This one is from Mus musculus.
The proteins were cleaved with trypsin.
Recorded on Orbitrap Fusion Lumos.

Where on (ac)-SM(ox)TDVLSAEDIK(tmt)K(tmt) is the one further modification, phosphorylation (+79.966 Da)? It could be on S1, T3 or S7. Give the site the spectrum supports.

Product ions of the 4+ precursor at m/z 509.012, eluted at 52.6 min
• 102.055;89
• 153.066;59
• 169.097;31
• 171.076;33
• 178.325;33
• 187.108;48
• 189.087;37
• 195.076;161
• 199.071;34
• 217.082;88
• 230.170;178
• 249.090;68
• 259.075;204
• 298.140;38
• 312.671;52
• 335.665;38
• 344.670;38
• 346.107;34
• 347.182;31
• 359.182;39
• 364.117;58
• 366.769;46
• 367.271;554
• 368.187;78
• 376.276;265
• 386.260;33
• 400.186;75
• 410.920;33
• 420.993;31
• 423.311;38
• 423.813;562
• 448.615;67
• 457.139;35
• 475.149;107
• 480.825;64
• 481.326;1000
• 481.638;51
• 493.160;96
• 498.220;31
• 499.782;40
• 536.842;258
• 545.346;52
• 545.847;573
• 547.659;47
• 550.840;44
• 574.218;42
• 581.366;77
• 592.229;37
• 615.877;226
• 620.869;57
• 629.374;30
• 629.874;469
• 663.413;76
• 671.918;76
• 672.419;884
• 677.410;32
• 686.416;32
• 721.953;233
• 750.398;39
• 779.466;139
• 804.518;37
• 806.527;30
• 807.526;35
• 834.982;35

The modification must be on S7, not on T3, to fit b4 at 493.160 and b5 at 592.229. Placement on S7 fits b4 at 493.160 and b5 at 592.229; placement on S1 does not. Site assignment: S7 ((ac)-SM(ox)TDVLS(ph)AEDIK(tmt)K(tmt)).

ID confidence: 99%
Fragment annotation:
a1: 102.055
int TD-28: 189.087
int TD-18: 199.071
int TD: 217.082
cleaved tag: 230.170
a2: 249.090
b2-18: 259.075
int M(ox)TD-18: 346.107
int M(ox)TD: 364.117
y2^2: 367.271
y1: 376.276
y3^2: 423.813
b4-18: 475.149
y4^2: 481.326
b4: 493.160
y5-18^2: 536.842
y5^2: 545.847
b5-18: 574.218
y6^2: 581.366
b5: 592.229
y7-98^2: 615.877
y8-98^2: 672.419
y9-98^2: 721.953
y10-98^2: 779.466